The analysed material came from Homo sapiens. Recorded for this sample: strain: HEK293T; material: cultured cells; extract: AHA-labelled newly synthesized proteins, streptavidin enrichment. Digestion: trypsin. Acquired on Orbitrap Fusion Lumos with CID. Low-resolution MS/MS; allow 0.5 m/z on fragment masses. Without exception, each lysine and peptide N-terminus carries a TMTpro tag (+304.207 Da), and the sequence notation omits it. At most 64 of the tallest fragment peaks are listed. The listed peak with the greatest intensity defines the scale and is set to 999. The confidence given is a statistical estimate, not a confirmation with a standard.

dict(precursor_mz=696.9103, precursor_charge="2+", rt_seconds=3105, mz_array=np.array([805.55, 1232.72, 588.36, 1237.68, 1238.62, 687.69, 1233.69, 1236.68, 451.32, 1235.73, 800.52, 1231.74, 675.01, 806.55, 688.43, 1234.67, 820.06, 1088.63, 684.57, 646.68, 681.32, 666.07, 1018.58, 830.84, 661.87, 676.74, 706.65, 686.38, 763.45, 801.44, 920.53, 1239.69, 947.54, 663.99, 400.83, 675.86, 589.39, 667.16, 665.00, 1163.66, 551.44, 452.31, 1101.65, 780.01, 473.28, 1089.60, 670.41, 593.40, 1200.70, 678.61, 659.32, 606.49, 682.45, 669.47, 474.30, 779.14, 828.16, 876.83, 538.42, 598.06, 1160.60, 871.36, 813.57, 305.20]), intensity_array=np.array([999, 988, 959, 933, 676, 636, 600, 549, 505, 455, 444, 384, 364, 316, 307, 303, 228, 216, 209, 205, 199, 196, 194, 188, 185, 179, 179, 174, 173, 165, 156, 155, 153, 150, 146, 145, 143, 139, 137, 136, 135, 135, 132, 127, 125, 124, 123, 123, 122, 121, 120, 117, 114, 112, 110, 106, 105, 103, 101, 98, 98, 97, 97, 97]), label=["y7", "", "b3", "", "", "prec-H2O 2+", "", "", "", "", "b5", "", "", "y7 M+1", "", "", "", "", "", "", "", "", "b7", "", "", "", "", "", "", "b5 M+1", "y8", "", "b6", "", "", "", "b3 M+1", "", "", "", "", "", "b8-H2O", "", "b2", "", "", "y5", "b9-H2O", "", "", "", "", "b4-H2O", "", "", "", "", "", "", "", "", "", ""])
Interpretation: PADVIFATVR (prob. 99%)
PTMs: only the fixed ones; Calculated mass: 1391.8097 Da; Explained intensity: 29%; Bonds covered: 5 of 9; Protein: DNA replication licensing factor MCM7 (MCM7, P33993); Residues: 657-666; Species: Homo sapiens; Order taken from the database: P1-A2, V4-I5, T8-R10